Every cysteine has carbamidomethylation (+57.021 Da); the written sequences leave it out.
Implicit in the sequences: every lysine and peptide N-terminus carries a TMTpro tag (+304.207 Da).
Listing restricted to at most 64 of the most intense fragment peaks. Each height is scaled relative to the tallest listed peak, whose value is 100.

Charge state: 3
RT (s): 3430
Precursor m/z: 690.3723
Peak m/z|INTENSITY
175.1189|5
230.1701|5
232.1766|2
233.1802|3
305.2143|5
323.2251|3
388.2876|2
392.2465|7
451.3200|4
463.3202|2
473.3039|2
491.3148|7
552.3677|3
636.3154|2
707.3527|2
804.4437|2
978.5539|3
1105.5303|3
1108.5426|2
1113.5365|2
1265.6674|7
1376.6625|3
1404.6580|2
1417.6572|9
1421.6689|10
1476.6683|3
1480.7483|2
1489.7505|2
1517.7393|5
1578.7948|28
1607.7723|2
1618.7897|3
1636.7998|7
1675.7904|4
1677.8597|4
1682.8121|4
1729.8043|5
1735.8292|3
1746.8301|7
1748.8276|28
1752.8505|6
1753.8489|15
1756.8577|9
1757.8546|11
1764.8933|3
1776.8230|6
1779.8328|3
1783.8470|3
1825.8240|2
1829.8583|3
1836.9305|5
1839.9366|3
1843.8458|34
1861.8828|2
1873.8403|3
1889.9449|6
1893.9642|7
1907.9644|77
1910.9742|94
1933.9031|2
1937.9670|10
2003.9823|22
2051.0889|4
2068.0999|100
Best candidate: SVPSEASEQYLTK with a sodium ion in place of a proton (+21.982 Da); the site is not settled
P(correct): 0.40
Alternative assignments: anything else, probability 0.60
Identified fragments: 451.3200 -> y1; 552.3677 -> y2; 1265.6674 -> y8; 1578.7948 -> y11; 1677.8597 -> y12; 392.2465 -> b1; 491.3148 -> b2; 804.4437 -> b5; 1113.5365 -> b8; 1404.6580 -> b10; 1517.7393 -> b11; 1618.7897 -> b12; 473.3039 -> b2-18; 463.3202 -> a2; 1376.6625 -> a10; 1489.7505 -> a11; 305.2143 -> intact tag

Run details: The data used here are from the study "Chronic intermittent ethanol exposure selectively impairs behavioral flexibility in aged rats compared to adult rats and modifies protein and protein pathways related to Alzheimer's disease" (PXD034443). Species of origin: Rattus norvegicus. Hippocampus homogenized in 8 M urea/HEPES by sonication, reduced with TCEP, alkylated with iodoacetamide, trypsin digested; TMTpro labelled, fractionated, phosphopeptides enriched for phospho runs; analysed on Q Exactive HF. Recorded for this sample: material: hippocampus; time: aged (70 weeks old at start); tmt mix: ethanol gavage and water gavage rats; fraction: 22. Enzymatic digestion was performed using trypsin. Data acquired on Q Exactive HF.